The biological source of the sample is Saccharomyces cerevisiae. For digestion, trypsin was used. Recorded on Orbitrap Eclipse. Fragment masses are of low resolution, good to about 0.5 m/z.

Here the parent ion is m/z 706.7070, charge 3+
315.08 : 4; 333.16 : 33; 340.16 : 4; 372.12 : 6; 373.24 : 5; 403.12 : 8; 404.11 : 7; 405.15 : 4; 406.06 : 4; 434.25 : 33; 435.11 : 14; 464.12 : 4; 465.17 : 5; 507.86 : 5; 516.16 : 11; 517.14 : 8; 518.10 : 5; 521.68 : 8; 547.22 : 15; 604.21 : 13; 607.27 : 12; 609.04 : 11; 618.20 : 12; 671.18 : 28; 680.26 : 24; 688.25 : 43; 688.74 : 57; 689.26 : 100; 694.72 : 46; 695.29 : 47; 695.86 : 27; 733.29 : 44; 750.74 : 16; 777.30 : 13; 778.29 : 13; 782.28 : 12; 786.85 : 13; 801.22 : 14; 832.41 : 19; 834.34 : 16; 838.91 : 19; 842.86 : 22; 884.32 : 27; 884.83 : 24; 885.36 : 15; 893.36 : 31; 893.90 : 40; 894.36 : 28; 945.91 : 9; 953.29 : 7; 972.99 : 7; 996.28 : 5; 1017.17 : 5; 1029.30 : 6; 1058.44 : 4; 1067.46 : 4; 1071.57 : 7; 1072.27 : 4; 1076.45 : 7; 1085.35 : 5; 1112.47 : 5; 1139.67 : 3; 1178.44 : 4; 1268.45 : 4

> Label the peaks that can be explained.
333.16 = y3 +GTR; 434.25 = y4 +T; 547.22 = y5 +L; 618.20 = y6 +A; 733.29 = y7 +D; 832.41 = y8 +V; 1076.45 = y10 +DE; 372.12 = b3 +ENK; 465.17 = b8^2; 521.68 = b9^2 +I; 750.74 = b13^2; 786.85 = b14^2 +A; 842.86 = b15^2 +L; 893.90 = b16^2 +T; 315.08 = y3-H2O; 1058.44 = y10-H2O; 777.30 = b14-H2O^2; 782.28 = b7 or y14^2

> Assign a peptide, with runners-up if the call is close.
* ENKPSIIFIDEVDALTGTR [secure]

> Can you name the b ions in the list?
b3, b8, b9, b13, b14, b15 and b16.

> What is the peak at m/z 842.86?
m/z 842.86, ion b15^2, the first 15 residues (ENKPSIIFIDEVDAL), charge 2+.